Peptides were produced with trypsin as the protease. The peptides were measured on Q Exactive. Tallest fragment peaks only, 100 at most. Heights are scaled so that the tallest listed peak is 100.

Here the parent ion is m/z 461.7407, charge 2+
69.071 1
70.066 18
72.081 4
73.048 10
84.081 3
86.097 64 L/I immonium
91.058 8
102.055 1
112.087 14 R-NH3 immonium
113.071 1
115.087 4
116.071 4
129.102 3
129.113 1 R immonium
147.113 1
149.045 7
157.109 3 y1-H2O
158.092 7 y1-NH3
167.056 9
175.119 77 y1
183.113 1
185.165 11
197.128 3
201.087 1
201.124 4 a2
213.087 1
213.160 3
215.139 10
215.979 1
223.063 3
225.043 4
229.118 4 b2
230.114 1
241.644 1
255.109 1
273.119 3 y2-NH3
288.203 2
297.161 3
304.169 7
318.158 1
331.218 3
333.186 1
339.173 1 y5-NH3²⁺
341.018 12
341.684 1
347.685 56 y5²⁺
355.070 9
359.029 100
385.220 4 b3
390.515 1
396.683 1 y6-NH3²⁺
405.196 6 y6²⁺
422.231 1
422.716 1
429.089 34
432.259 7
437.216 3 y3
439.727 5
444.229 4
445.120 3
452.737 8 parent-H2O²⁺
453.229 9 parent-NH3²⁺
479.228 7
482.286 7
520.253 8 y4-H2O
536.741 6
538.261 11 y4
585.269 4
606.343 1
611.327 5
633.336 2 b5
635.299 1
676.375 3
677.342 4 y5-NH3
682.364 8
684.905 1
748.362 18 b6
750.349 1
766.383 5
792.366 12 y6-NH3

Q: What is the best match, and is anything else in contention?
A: IDRTFDR
Probability: 0.99

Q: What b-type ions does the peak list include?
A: b2, b3, b5 and b6.

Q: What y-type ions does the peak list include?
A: y1, y3, y4, y5 and y6.

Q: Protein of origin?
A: S-adenosylmethionine transferase (FRAAL0300, Q0RTX0), residues 210 to 216.